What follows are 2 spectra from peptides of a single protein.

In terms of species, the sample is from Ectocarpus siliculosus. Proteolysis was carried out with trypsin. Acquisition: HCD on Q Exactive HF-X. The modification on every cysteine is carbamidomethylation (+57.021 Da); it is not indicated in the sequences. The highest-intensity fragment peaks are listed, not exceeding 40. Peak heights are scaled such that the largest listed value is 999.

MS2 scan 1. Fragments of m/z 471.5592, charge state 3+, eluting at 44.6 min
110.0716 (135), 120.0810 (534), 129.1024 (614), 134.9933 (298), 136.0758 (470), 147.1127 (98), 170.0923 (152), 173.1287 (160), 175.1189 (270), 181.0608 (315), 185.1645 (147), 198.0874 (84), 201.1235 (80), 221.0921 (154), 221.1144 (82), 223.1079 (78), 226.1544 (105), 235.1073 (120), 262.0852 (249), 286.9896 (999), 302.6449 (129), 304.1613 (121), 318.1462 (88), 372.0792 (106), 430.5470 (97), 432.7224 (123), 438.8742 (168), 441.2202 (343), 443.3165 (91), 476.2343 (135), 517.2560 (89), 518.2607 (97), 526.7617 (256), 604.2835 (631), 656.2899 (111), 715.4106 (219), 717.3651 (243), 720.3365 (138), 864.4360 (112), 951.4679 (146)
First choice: NM[+15.9949]VTSFIYHER (0.99)
Peak identities:
110.0716 135 immonium H
120.0810 534 immonium F
129.1024 614 ?
134.9933 298 ?
136.0758 470 immonium Y
147.1127 98 ?
170.0923 152 ?
173.1287 160 internal VT-CO
175.1189 270 y(1)
181.0608 315 ?
185.1645 147 ?
198.0874 84 b(2)-CH4SO
201.1235 80 internal VT
221.0921 154 ?
221.1144 82 y(3)++
223.1079 78 ?
226.1544 105 ?
235.1073 120 internal SF
262.0852 249 b(2)
286.9896 999 ?
302.6449 129 y(4)++
304.1613 121 y(2)
318.1462 88 ?
372.0792 106 ?
430.5470 97 ?
432.7224 123 y(6)++
438.8742 168 ?
441.2202 343 y(3)
443.3165 91 ?
476.2343 135 y(7)++
517.2560 89 ?
518.2607 97 ?
526.7617 256 y(8)++
604.2835 631 y(4)
656.2899 111 ?
715.4106 219 ?
717.3651 243 y(5)
720.3365 138 ?
864.4360 112 y(6)
951.4679 146 y(7)

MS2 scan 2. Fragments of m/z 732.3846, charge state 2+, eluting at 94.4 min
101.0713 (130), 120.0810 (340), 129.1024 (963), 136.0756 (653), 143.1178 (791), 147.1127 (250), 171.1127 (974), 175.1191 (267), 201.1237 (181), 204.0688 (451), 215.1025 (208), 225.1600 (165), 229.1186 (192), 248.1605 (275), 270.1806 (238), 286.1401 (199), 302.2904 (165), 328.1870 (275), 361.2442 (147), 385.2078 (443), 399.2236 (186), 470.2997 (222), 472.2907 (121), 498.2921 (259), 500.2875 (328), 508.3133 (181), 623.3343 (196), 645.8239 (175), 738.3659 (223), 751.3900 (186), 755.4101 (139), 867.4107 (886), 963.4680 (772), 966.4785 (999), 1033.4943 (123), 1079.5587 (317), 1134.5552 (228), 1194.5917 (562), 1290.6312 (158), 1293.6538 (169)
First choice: GLVDLVEDDFLTK (0.99)
Peak identities:
101.0713 130 ?
120.0810 340 immonium F
129.1024 963 y(1)-H2O
136.0756 653 ?
143.1178 791 a(2)
147.1127 250 y(1)
171.1127 974 b(2)
175.1191 267 ?
201.1237 181 internal DL-CO
204.0688 451 ?
215.1025 208 internal VD
225.1600 165 ?
229.1186 192 internal DL
248.1605 275 y(2)
270.1806 238 b(3)
286.1401 199 ?
302.2904 165 ?
328.1870 275 internal LVD
361.2442 147 y(3)
385.2078 443 b(4)
399.2236 186 ?
470.2997 222 a(5)
472.2907 121 ?
498.2921 259 b(5)
500.2875 328 ?
508.3133 181 y(4)
623.3343 196 y(5)
645.8239 175 ?
738.3659 223 y(6)
751.3900 186 ?
755.4101 139 ?
867.4107 886 y(7)
963.4680 772 ?
966.4785 999 y(8)
1033.4943 123 ?
1079.5587 317 y(9)
1134.5552 228 ?
1194.5917 562 y(10)
1290.6312 158 ?
1293.6538 169 y(11)

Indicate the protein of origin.
Large ribosomal subunit protein bL17c (Esi_0008_0078, D7G6X7).

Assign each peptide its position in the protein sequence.
NMVTSFIYHER (23-33), GLVDLVEDDFLTK (134-146).

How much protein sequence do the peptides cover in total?
The coverage comes to 24 of 154 residues, or 16%.